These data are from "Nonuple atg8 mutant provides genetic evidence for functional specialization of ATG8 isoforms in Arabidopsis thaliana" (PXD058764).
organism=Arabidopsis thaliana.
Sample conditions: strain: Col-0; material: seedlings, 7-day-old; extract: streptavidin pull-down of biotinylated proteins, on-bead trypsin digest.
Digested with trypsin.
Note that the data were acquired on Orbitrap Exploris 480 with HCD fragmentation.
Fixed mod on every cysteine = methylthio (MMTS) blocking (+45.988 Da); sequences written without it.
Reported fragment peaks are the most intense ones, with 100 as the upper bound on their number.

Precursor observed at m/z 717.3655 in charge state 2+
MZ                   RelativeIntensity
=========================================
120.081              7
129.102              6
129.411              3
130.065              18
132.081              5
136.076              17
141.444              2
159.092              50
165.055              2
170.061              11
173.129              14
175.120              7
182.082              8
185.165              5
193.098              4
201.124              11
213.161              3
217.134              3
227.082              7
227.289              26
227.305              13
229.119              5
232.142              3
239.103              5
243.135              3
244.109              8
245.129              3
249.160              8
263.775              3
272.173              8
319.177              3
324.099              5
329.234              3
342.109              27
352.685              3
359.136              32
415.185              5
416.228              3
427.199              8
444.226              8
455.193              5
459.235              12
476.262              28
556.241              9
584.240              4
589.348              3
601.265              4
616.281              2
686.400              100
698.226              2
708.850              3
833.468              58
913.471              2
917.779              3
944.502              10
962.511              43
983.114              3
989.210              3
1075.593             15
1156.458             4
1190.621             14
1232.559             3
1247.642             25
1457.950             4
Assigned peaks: 175.12 y1 +R, 232.14 y2 +G, 476.26 y4 +PF, 589.35 y5 +L, 686.40 y6 +P, 833.47 y7 +F, 962.51 y8 +E, 1075.59 y9 +I, 1190.62 y10 +D, 1247.64 y11 +G, 244.11 b2 +WG, 359.14 b3 +D, 601.27 b5 +IE, 459.24 y4-NH3, 944.50 y8-H2O, 708.85 parent-NH3 2+, 201.12 DI-CO internal, 217.13 FP-CO internal, 229.12 DI internal, 243.14 IE internal, 245.13 FP internal, 415.19 GDIE internal, 120.08 Imm-F, 159.09 Imm-W
Ranking:
1. WGDIEFPLPFGR | near certain
Modified residues: none; Formula: C70H96N16O17; Theoretical neutral mass: 1432.7139 Da; Mass error: +1.8 ppm; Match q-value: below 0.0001; Measured neutral mass: 1432.716 Da; Order not shown by the fragments: P9-F10